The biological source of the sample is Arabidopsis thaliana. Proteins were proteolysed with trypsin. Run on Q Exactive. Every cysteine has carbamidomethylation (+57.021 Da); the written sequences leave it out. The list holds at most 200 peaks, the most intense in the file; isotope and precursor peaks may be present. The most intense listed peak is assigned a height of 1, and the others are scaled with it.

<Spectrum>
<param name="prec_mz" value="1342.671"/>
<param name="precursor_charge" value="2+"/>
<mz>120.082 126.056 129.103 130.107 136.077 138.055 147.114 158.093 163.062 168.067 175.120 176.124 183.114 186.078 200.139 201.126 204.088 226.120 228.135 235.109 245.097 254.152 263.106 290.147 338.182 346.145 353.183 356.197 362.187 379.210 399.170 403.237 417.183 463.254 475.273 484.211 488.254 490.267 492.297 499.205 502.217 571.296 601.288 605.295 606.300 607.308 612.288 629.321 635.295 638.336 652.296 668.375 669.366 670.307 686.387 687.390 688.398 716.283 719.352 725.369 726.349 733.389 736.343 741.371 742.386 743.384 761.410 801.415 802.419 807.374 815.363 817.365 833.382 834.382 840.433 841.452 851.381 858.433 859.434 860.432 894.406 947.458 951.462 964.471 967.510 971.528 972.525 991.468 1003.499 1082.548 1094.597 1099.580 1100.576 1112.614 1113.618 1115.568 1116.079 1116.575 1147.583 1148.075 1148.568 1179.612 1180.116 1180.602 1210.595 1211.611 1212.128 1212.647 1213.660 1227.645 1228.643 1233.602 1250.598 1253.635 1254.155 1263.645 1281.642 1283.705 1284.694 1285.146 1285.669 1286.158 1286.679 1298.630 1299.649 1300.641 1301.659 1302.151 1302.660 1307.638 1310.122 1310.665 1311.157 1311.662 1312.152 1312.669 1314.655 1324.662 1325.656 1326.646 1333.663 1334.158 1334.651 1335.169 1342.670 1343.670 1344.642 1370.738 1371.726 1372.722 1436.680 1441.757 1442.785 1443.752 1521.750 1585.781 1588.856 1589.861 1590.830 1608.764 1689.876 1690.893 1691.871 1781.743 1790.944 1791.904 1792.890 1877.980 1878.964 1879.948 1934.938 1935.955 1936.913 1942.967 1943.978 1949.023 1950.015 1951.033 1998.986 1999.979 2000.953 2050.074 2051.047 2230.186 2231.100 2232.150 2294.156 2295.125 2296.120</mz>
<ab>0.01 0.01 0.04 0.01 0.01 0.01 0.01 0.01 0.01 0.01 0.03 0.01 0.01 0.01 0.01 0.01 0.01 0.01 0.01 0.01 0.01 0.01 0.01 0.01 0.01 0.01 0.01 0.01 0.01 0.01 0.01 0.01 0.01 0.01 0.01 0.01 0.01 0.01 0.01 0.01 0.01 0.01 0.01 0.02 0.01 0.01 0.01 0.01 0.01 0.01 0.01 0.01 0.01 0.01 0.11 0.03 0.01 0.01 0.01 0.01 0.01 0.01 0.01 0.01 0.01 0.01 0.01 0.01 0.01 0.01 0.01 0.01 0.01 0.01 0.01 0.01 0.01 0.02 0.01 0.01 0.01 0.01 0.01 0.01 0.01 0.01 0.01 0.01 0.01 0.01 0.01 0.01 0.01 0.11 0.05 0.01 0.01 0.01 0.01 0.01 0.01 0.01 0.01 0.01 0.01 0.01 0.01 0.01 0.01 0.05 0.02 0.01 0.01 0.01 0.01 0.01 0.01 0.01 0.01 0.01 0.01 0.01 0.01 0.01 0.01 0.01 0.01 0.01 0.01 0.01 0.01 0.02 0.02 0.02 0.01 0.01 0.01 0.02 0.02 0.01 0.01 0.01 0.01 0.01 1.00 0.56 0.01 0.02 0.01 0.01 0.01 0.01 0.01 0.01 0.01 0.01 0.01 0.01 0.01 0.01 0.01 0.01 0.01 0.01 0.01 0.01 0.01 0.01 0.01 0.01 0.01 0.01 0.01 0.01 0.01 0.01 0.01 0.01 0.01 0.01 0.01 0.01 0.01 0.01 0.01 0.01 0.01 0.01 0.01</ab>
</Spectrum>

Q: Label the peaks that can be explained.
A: 175.12: y1 +R; 290.15: y2 +D; 403.24: y3 +I; 490.27: y4 +S; 686.39: y6 +PV; 801.42: y7 +D; 858.43: y8 +G; 971.53: y9 +I; 1099.58: y10 +Q; 1212.65: y11 +I; 1283.71: y12 +A; 1370.74: y13 +S; 1441.76: y14 +A; 1588.86: y15 +F; 1689.88: y16 +T; 1790.94: y17 +T; 1877.98: y18 +S; 1949.02: y19 +A; 2050.07: y20 +T; 2294.16: y22 +PM[Oxidation]; 1147.58: y22++; 1211.61: y23++ +K; 1285.15: y24++ +F; 263.11: b2 +DF; 488.25: b4 +KP; 635.30: b5 +M[Oxidation]; 736.34: b6 +T; 807.37: b7 +A; 894.41: b8 +S; 1585.78: b15; 1998.99: b19; 158.09: y1-NH3; 668.38: y6-H2O; 669.37: y6-NH3; 840.43: y8-H2O; 1082.55: y10-NH3; 245.10: b2-H2O; 571.30: b5-CH4SO; 991.47: b19-NH3++; 235.11: a2; 1333.66: parent-H2O++; 1342.67: parent++; 183.11: SI-H2O internal; 201.13: SI internal; 346.15: PM[Oxidation]T internal; 417.18: PM[Oxidation]TA internal; 120.08: imm(F); 176.12: y1 isotope; 687.39: y6 isotope; 688.40: y6 2nd isotope; 802.42: y7 isotope; 859.43: y8 isotope; 860.43: y8 2nd isotope; 972.53: y9 isotope; 1100.58: y10 isotope; 1148.08: y22++ isotope; 1148.57: y22++ 2nd isotope; 1213.66: y11 isotope; 1334.16: parent-H2O++ isotope; 1334.65: parent-H2O++ 2nd isotope; 1589.86: y15 isotope; 1690.89: y16 isotope; 1950.02: y19 isotope; 1951.03: y19 2nd isotope; 1999.98: b19 isotope

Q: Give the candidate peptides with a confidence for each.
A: DFKPM[Oxidation]TASTTFASAIQIGDPVSIDR, confident

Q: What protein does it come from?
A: Threonine synthase 1, chloroplastic (TS1, Q9S7B5), residues 383 to 407; number of other genes with the same peptide: 1.

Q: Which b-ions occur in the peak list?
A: b2, b4, b5, b6, b7, b8, b15 and b19.